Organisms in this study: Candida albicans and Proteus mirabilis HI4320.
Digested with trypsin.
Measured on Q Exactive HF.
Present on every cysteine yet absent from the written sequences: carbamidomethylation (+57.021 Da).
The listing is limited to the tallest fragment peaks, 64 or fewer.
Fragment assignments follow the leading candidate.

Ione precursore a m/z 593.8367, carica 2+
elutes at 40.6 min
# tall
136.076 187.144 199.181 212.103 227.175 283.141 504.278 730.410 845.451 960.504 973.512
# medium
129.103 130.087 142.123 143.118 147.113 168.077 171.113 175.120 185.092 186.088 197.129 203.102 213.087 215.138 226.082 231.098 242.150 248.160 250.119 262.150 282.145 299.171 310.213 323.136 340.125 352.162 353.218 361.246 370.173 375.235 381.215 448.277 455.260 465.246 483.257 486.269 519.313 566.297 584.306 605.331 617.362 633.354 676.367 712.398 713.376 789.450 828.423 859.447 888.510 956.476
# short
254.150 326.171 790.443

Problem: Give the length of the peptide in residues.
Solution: Its length is 11 residues.

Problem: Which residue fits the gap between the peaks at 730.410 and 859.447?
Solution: The observed gap, 129.037, agrees with the residue mass of glutamate (E), 129.043.

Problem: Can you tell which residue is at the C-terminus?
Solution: That is lysine (K).

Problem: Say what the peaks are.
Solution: y1 at 147.113, y2 at 248.160, y3 at 361.246, y4 at 448.277, y5 at 519.313, y6 at 633.354, y7 at 730.410, y8 at 859.447, y9 at 960.504, b2 at 227.175, y1-H2O at 129.103, y1-NH3 at 130.087, y7-H2O at 712.398, y7-NH3 at 713.376, b3-H2O at 310.213, a2 at 199.181, internal PNA at 283.141, internal PNAS at 370.173, internal PNASL at 483.257, internal PNASLT at 584.306

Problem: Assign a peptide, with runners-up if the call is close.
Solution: ILTEPNASLTK (99%)

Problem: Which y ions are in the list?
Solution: y1, y2, y3, y4, y5, y6, y7, y8 and y9.